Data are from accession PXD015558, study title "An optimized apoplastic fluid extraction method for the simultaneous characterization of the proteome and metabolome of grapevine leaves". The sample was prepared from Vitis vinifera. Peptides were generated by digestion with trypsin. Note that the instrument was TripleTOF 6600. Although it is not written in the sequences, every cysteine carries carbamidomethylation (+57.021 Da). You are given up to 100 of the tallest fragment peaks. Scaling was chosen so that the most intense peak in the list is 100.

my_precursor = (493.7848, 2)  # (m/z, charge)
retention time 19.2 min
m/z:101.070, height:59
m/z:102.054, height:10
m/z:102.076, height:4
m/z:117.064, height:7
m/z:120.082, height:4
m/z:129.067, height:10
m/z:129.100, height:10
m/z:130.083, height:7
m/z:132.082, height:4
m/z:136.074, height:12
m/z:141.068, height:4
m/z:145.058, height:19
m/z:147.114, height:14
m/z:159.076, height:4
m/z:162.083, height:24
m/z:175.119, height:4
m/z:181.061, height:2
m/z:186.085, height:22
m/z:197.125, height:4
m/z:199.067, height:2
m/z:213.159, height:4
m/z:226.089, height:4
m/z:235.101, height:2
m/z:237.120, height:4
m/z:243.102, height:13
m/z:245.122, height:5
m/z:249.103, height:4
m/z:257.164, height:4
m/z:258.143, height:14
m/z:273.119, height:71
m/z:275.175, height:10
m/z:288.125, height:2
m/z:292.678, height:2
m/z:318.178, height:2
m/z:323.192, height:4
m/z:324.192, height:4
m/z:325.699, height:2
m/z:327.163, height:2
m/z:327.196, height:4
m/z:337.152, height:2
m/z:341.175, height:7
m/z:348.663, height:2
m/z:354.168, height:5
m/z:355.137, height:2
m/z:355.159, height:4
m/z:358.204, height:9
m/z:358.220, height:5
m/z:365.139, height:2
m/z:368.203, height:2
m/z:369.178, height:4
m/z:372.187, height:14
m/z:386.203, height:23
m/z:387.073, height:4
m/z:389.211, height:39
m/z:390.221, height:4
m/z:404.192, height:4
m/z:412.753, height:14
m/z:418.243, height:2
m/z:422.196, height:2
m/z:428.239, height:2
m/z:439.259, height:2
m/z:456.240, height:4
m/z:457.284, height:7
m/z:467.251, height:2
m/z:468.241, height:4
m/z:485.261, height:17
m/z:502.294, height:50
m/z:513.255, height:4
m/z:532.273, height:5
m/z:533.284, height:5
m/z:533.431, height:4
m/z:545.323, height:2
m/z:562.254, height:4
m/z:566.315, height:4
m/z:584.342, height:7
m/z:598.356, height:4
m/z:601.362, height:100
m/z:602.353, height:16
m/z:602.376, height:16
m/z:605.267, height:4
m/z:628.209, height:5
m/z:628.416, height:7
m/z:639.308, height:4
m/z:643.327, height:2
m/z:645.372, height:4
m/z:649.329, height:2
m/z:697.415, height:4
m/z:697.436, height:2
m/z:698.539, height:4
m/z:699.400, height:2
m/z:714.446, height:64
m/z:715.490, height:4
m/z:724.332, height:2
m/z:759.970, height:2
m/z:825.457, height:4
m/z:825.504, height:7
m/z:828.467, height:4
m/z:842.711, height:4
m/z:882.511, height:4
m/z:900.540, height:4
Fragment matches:
147.11 y1
275.18 y2
389.21 y3
502.29 y4
601.36 y5
714.45 y6
145.06 b2
273.12 b3
386.20 b4
485.26 b5
598.36 b6
129.10 y1-H2O
130.08 y1-NH3
258.14 y2-NH3
372.19 y3-NH3
584.34 y5-NH3
292.68 y5-NH3^2+
697.42 y6-NH3
825.46 y7-NH3
882.51 y8-NH3
369.18 b4-NH3
467.25 b5-H2O
468.24 b5-NH3
117.06 a2
245.12 a3
358.20 a4
186.09 internal-GQ
213.16 internal-IV
327.20 internal-VLN
101.07 Q immonium
390.22 y3 isotope
602.38 y5 isotope
Candidate: SGQIVLNQK
Reliability: 99%
Modified residues: none
Chemical formula: C42H75N13O14
Theoretical neutral mass: 985.5556 Da
Mass error: -0.6 ppm
Matched intensity: 67%
Bond coverage: 7 of 8
Observed mass: 985.555 Da